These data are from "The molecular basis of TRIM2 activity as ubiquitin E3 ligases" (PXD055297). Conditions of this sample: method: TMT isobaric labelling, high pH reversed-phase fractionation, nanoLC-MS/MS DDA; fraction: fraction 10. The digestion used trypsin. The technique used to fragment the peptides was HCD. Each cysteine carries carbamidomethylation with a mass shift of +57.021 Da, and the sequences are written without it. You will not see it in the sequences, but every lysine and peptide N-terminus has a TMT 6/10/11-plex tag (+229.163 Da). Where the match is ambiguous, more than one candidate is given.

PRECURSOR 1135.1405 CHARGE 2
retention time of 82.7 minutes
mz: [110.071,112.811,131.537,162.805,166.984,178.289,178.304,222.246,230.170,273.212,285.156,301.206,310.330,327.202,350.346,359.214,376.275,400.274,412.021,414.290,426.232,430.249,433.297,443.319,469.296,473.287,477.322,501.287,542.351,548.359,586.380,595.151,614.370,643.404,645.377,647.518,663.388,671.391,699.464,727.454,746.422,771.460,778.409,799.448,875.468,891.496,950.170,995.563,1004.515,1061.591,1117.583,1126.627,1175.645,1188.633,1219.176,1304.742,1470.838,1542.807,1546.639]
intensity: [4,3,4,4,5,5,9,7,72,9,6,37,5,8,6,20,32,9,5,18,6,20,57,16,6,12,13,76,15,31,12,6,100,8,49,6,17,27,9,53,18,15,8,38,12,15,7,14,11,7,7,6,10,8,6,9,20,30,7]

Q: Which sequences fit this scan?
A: EAALLPSGLALEETPDGK (99%)

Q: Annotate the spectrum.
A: 614.370 b4; 501.287 b3; 230.170 tag ion; 433.297 y2; 727.454 b5; 645.377 y4; 376.275 y1; 1542.807 y13; 430.249 b2; 359.214 b1; 746.422 y5; 473.287 a3; 875.468 y6; 1004.515 y7; 699.464 a5; 1188.633 y9; 1117.583 y8; 1126.627 parent-NH3(2+); 426.232 int(PSGLA)

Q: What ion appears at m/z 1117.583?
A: Peak m/z 1117.583 -> y8: the last 8 residues (LEETPDGK), charge 1+.

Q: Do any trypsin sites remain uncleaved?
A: None.

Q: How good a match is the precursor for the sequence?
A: Theory gives m/z 1135.1382; the error is then +2.0 ppm.

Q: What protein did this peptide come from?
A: MAM domain-containing glycosylphosphatidylinositol anchor protein 1 (Mdga1, Q0PMG2, Mus musculus), residues 481 to 498.